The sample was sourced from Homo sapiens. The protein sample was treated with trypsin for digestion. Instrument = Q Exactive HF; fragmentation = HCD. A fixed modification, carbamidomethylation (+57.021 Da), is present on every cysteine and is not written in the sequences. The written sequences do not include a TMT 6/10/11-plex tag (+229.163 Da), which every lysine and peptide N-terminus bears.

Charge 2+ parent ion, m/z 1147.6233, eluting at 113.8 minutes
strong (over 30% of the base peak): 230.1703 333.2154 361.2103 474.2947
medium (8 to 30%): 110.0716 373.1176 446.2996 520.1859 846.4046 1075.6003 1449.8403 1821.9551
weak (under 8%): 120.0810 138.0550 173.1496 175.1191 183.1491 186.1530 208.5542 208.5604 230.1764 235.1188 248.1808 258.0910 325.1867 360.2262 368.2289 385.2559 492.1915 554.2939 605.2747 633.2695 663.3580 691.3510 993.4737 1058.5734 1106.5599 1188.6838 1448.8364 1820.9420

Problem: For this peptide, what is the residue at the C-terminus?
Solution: The residue is arginine (R).

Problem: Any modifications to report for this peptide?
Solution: No modification to report.

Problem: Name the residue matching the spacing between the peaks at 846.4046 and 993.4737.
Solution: They sit 147.0691 apart, and that matches phenylalanine (F) (residue mass 147.0684).

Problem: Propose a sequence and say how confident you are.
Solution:
#1 MIPCDFLIPVQTQHPIR | 0.99

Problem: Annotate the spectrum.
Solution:
361.2103	b1
230.1703	tag ion
333.2154	a1
474.2947	b2
446.2996	a2
1075.6003	y9
373.1176	int(PCD)
846.4046	b5
1821.9551	y15 13C
520.1859	int(PCDF)
1449.8403	y12 13C
110.0716	H immonium
1820.9420	y15
1448.8364	y12
993.4737	b6
175.1191	y1
1106.5599	b7
385.2559	y3
691.3510	int(PVQTQH)
325.1867	int(PVQ)
633.2695	int(PCDFL)
1188.6838	y10
258.0910	int(PC)
1058.5734	y9-NH3
368.2289	y3-NH3
120.0810	F immonium
235.1188	int(HP)
554.2939	int(PVQTQ)

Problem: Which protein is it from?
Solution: Glucose-6-phosphate isomerase (GPI, P06744), residues 401 to 417.

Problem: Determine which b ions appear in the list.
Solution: b1, b2, b5, b6 and b7.

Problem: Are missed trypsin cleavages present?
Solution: None.

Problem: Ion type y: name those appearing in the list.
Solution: y1, y3, y9, y10, y12 and y15.